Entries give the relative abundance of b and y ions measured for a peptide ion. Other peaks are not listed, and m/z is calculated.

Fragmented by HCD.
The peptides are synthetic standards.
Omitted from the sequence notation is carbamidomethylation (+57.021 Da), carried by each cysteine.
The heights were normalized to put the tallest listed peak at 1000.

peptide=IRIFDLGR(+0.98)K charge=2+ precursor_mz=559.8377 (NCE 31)
147.113 600 = y1
270.192 60 = b2
304.198 30 = y2
323.190 10 = b5^2+
361.219 30 = y3
383.277 20 = b3
408.242 10 = b7^2+
474.303 210 = y4
530.345 70 = b4
589.330 10 = y5
645.372 1000 = b5
736.399 10 = y6
758.456 220 = b6
815.477 410 = b7
849.483 20 = y7
972.562 80 = b8

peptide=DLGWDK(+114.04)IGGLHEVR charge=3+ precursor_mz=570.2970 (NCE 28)
175.119 50 = y1
229.118 180 = b2
270.648 40 = y4^2+
274.187 60 = y2
286.140 70 = b3
355.701 30 = y6^2+
384.212 80 = y7^2+
403.230 50 = y3
440.754 50 = y8^2+
472.219 10 = b4
540.289 90 = y4
561.823 140 = y9^2+
587.246 10 = b5
619.336 420 = y10^2+
653.373 20 = y5
710.394 40 = y6
712.376 200 = y11^2+
718.352 20 = b12^2+
740.886 1000 = y12^2+
767.416 250 = y7
829.384 20 = b6
880.500 110 = y8
942.468 20 = b7
1306.654 10 = b11

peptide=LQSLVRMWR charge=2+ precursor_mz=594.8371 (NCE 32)
175.119 1000 = y1
242.150 767 = b2
329.182 200 = b3
361.198 200 = y2
374.208 67 = y5^2+
430.750 50 = y6^2+
474.266 250 = y7^2+
492.239 217 = y3
538.295 350 = y8^2+
697.436 133 = b6
747.408 67 = y5
828.476 133 = b7
947.524 167 = y7
1014.555 367 = b8

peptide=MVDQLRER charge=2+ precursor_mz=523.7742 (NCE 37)
175.119 410 = y1
231.116 180 = b2
287.177 40 = y4^2+
304.162 90 = y2
346.143 70 = b3
351.206 1000 = y5^2+
408.720 140 = y6^2+
458.254 140 = y7^2+
460.263 30 = y3
474.202 40 = b4
573.347 40 = y4
587.286 10 = b5
701.405 50 = y5
743.387 80 = b6
816.432 110 = y6
872.429 100 = b7
915.501 40 = y7

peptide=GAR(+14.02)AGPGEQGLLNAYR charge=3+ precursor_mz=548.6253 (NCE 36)
129.066 120 = b2
175.119 340 = y1
291.161 20 = b7^2+
338.182 100 = y2
355.683 140 = b8^2+
370.220 30 = b4
409.219 240 = y3
419.712 30 = b9^2+
427.241 240 = b5
448.223 120 = b10^2+
523.262 730 = y4
581.315 330 = b7
636.346 1000 = y5
673.347 30 = y13^2+
710.358 480 = b8
749.430 190 = y6
806.452 670 = y7
838.417 80 = b9
895.438 350 = b10
934.510 120 = y8
1008.522 90 = b11